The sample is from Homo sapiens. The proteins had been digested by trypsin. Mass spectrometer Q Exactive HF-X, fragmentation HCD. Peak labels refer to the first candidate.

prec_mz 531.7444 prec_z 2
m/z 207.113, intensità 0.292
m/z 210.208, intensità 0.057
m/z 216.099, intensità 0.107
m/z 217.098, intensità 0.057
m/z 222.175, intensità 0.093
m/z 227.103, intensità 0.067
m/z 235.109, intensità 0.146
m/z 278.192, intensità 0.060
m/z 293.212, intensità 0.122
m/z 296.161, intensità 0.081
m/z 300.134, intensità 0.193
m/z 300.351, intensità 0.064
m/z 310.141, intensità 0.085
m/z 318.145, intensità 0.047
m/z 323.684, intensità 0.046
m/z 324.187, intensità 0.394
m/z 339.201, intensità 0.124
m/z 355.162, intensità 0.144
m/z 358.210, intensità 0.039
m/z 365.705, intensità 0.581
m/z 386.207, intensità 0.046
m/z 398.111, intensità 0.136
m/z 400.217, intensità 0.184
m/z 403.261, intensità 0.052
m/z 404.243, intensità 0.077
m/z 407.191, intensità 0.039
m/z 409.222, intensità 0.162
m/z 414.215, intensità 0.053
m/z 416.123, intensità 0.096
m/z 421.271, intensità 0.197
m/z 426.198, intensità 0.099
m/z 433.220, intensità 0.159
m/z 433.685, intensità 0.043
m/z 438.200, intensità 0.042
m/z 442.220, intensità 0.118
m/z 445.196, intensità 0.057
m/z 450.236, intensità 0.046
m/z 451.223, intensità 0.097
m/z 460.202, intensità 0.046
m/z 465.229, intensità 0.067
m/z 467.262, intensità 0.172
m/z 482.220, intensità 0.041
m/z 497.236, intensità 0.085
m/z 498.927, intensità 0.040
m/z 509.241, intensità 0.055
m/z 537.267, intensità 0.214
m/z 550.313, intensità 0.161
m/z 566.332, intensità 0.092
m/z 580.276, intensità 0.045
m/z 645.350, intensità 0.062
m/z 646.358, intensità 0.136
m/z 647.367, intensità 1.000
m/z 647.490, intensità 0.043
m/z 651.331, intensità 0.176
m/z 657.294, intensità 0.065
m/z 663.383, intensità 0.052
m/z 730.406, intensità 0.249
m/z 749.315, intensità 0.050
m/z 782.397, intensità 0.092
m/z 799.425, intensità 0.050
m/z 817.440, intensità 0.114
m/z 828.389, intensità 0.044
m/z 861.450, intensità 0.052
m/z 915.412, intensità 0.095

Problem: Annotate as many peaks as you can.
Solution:
  222.175 y2 +AK(+4)
  293.212 y3 +A
  421.271 y4 +Q
  550.313 y5 +E
  647.367 y6 +P
  324.187 y6(2+)
  915.412 y8 +ST(ph)
  235.109 b2 +FS
  416.123 b3 +T(ph)
  403.261 y4-18
  404.243 y4-17
  730.406 y7-98
  365.705 y7-98(2+)
  817.440 y8-98
  409.222 y8-98(2+)
  217.098 b2-18
  318.145 b3-98
  398.111 b3-18
  207.113 a2
  227.103 int. PE
  355.162 int. PEQ
  426.198 int. PEQA
  497.236 int. PEQAA

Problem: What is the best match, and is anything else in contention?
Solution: {"FST(ph)PEQAAK(+4)": "98%"}

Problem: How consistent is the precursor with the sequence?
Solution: The deviation from the calculated m/z of 531.7439 is +0.9 ppm.